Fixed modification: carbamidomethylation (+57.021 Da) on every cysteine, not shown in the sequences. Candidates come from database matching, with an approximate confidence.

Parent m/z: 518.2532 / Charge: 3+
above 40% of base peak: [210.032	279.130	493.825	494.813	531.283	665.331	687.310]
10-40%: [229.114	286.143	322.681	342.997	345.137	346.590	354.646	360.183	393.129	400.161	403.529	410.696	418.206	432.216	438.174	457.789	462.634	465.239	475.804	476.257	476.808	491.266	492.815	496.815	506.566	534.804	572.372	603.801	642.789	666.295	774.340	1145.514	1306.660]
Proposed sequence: INNHNNDSILENR, weak
Precursor neutral mass: 1551.738 Da
Assigned peaks: 418.206 y(3), 531.283 y(4)

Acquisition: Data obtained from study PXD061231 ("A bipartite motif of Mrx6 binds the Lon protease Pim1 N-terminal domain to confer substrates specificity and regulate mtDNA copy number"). This sample is of Saccharomyces cerevisiae origin. Sample details: material: mitochondria. The protease here was trypsin. Instrument used: impact II. The peak lists were processed by MaxQuant, which moves fragments of known charge to their 1+ m/z.